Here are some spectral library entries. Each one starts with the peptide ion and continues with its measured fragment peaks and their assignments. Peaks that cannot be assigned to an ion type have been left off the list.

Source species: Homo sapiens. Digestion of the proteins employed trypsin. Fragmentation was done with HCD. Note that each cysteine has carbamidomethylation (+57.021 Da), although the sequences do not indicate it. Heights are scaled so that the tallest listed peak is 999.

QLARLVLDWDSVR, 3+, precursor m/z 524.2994
- 159.093=108 <Imm-W>
- 175.121=66 <y1+>
- 323.156=137 <y5-NH3++>
- 332.222=127 <b6-H2O++>
- 361.222=347 <y3+>
- 446.277=314 <b8-H2O++>
- 452.264=321 <b4-NH3+>
- 476.250=425 <y4+>
- 518.294=999 <p-H2O+++>
- 565.348=232 <b5-NH3+>
- 662.331=552 <y5+>
- 664.420=349 <b6-NH3+>
- 665.376=337 <y11++>
- 721.921=84 <y12++>
- 722.418=98 <y12++ isotope>
- 777.362=373 <y6+>
- 890.453=250 <y7+>
- 892.537=265 <b8-NH3+>
P(correct): 99%

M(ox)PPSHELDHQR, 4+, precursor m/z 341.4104
- 110.072=999 <Imm-H>
- 175.119=243 <y1+>
- 220.622=294 <y3++>
- 225.098=237 <int(SH)>
- 267.109=70 <int(HE)>
- 286.152=189 <y2-NH3+>
- 303.178=472 <y2+>
- 312.154=127 <y7+++>
- 325.412=543 <p-CH4SO++++>
- 325.663=214 <p-CH4SO++++ isotope>
- 334.677=97 <y5++>
- 354.141=70 <int(SHE)>
- 365.181=138 <b4-CH4SO+>
- 373.516=247 <y9+++>
- 390.193=152 <y6-H2O++>
- 440.238=375 <y3+>
- 467.729=180 <y7++>
- 502.242=190 <y8-H2O++>
- 511.246=179 <y8++>
- 555.265=184 <y4+>
- 668.348=119 <y5+>
- 797.393=178 <y6+>
P(correct): 99%